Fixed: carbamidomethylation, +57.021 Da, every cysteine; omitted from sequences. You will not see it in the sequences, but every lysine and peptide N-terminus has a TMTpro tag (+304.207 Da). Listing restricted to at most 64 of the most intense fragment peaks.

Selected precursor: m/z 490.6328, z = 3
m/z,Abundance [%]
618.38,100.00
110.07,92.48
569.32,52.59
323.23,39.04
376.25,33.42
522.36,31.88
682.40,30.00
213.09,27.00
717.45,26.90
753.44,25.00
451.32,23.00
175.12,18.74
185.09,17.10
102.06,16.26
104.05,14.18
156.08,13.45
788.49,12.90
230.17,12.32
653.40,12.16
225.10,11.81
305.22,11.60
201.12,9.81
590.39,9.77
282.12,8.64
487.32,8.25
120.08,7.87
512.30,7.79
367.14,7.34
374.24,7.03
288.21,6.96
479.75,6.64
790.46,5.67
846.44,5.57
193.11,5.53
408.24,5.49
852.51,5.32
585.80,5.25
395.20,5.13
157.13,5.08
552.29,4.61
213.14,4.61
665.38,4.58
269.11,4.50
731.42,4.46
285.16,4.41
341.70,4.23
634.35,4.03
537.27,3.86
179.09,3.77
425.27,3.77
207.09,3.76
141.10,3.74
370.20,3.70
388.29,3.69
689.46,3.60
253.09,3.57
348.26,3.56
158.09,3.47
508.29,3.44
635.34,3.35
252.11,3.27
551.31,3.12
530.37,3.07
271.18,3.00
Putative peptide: ALEVALGSHLR
ID confidence: 0.99
Mods: only the fixed ones
Chemical formula: C59[13C]7H113N17[15N]2O18
Theoretical neutral mass: 1468.8687 Da
Error: +5.4 ppm
Matched intensity: 63%
From protein: 5-taurinomethyluridine-[tRNA] synthase subunit GTPB3, mitochondrial (Gtpbp3, Q923K4)
Protein positions: 228-238
Taxon: Mus musculus
Observed mass: 1468.877 Da
Interpreted peaks: Imm-E 102.06; Imm-H 110.07; y1-17 158.09; y1 175.12; internal-SH-18 207.09; y3^2+ 213.14; internal-SH 225.10; y2-17 271.18; internal-GSH 282.12; y5^2+ 285.16; y2 288.21; tag ion 305.22; y6^2+ 341.70; a1 348.26; b1 376.25; internal-LGSH 395.20; y3-17 408.24; y3 425.27; y4 512.30; y5-18 551.31; y5-17 552.29; y5 569.32; a3 590.39; b3 618.38; y6-17 665.38; y6 682.40; a4 689.46; b4 717.45; y7 753.44; b5 788.49; y8 852.51

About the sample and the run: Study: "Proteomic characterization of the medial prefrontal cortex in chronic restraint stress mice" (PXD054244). In terms of species, the sample is from Mus musculus. Sample details: material: medial prefrontal cortex. Peptides were generated by digestion with trypsin. The instrument used was Orbitrap Fusion Lumos.